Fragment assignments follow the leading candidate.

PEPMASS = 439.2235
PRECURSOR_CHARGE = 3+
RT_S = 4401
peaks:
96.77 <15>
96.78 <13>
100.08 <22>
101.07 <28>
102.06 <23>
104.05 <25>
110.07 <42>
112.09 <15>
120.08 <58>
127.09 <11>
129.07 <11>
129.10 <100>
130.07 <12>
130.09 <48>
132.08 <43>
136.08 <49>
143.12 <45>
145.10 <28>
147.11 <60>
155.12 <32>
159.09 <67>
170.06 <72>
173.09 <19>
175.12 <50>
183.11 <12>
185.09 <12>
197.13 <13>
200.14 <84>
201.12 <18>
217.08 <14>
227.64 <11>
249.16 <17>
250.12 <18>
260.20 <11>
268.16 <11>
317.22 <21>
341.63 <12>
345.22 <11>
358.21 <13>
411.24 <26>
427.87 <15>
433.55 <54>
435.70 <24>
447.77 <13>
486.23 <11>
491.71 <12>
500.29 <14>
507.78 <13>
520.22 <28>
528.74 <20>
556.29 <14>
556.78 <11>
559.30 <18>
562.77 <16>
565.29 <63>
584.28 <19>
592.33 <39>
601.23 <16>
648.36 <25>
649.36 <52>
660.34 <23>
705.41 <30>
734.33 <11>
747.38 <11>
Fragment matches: 147.11 is y1 | 260.20 is y2 | 317.22 is y3 | 227.64 is y4^2 | 507.78 is y8^2 | 565.29 is y9^2 | 734.33 is b5 | 528.74 is b8^2 | 129.10 is y1-H2O | 130.09 is y1-NH3 | 556.29 is y9-H2O^2 | 556.78 is y9-NH3^2 | 491.71 is b7-NH3^2 | 520.22 is b8-NH3^2 | 433.55 is parent-NH3^3 | 101.07 is Imm-Q | 102.06 is Imm-E | 110.07 is Imm-H | 112.09 is Imm-R-NH3 | 120.08 is Imm-F | 159.09 is Imm-W
Ranked matches:
- WDRFEQHGIK: 0.99
Modified residues: none | Formula: C60H86N18O16 | Calculated mass: 1314.6469 Da | Precursor mass error: +1.3 ppm | Share of listed intensity explained: 41% | Backbone bonds with an ion: 7 of 9 | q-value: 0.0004 | Neutral mass: 1314.649 Da

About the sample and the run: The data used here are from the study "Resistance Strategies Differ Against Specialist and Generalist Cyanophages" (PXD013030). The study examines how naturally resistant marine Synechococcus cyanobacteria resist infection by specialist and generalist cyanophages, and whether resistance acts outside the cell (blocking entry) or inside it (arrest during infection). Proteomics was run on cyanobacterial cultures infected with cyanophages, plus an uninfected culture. Experimental condition: organism: Synechococcus; treatment: cyanophage infection. Proteolysis was carried out with trypsin. Run on Q Exactive, fragmented with HCD.